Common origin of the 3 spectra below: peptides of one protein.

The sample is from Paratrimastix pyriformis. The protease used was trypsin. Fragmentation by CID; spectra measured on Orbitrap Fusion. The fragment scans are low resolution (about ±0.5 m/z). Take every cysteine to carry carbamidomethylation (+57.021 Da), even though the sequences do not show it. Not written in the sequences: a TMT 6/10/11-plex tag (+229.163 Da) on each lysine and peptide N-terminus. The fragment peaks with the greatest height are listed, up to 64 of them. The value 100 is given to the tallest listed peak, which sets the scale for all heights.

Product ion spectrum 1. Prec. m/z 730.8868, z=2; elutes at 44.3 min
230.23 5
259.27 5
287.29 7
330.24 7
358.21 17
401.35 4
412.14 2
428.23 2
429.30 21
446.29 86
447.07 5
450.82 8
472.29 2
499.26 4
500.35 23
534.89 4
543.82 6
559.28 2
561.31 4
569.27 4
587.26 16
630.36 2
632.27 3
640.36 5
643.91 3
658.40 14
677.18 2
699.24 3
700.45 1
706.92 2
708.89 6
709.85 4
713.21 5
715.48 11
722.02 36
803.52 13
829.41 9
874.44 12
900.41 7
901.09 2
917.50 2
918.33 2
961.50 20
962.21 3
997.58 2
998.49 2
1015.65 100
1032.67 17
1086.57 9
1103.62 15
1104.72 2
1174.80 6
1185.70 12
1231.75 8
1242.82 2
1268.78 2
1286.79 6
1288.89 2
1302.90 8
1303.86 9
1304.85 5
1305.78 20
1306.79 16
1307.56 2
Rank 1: GAAASAGNADAVTR
Match confidence: near certain, 99%
Alternative assignments: none
Marked peaks: 287.29 [b1], 330.24 [a2], 358.21 [b2], 401.35 [a3], 429.30 [b3], 446.29 [y4], 472.29 [a4], 500.35 [b4], 559.28 [a5], 561.31 [y5], 569.27 [b5-H2O], 587.26 [b5], 632.27 [y6], 640.36 [b6-H2O], 658.40 [b6], 715.48 [b7], 722.02 [parent-H2O 2+], 803.52 [y8], 829.41 [b8], 874.44 [y9], 900.41 [b9], 961.50 [y10], 997.58 [b10-H2O], 1015.65 [b10], 1032.67 [y11], 1086.57 [b11], 1103.62 [y12], 1104.72 [y12 13C], 1185.70 [b12], 1268.78 [b13-H2O], 1286.79 [b13]

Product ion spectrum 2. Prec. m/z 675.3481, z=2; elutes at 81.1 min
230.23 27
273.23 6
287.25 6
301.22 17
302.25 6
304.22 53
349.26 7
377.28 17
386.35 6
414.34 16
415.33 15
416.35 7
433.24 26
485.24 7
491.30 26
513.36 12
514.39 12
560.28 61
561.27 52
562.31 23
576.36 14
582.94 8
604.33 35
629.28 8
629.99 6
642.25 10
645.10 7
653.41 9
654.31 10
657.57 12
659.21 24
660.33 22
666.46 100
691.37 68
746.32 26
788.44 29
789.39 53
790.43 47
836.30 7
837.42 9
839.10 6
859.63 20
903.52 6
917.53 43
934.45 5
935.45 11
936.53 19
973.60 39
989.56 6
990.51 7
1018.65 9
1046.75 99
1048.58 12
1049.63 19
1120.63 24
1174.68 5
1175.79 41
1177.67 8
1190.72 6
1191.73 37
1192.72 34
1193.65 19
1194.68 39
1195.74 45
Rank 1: FNLSPEEER
Match confidence: near certain, 99%
Alternative assignments: none
Marked peaks: 287.25 [y2-NH3], 304.22 [y2], 349.26 [a1], 377.28 [b1], 433.24 [y3], 491.30 [b2], 562.31 [y4], 576.36 [a3], 604.33 [b3], 642.25 [y5-NH3], 659.21 [y5], 666.46 [parent-H2O 2+], 691.37 [b4], 746.32 [y6], 788.44 [b5], 917.53 [b6], 973.60 [y8]

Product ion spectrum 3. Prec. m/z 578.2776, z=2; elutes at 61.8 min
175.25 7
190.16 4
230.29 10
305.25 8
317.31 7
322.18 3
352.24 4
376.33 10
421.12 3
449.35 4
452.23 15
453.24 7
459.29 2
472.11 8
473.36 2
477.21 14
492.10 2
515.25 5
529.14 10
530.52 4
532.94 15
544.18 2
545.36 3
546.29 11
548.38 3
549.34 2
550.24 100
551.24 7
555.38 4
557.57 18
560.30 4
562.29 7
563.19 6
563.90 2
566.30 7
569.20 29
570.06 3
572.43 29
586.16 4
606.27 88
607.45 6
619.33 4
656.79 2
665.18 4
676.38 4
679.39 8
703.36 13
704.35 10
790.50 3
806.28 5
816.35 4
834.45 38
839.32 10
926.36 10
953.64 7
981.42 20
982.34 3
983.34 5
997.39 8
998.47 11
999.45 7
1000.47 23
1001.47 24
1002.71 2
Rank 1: SCEPMFR
Match confidence: near certain, 99%
Alternative assignments: none
Marked peaks: 175.25 [y1], 305.25 [y2-NH3], 317.31 [b1], 322.18 [y2], 449.35 [a2], 453.24 [y3], 459.29 [b2-H2O], 477.21 [b2], 550.24 [y4], 551.24 [y4 13C], 569.20 [parent-H2O 2+], 606.27 [b3], 607.45 [b3 13C], 679.39 [y5], 703.36 [b4], 816.35 [b5-H2O], 834.45 [b5], 839.32 [y6], 981.42 [b6], 982.34 [b6 13C]

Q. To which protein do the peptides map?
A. Lupus brain antigen (PAPYR_5021, A0ABQ8UKL9).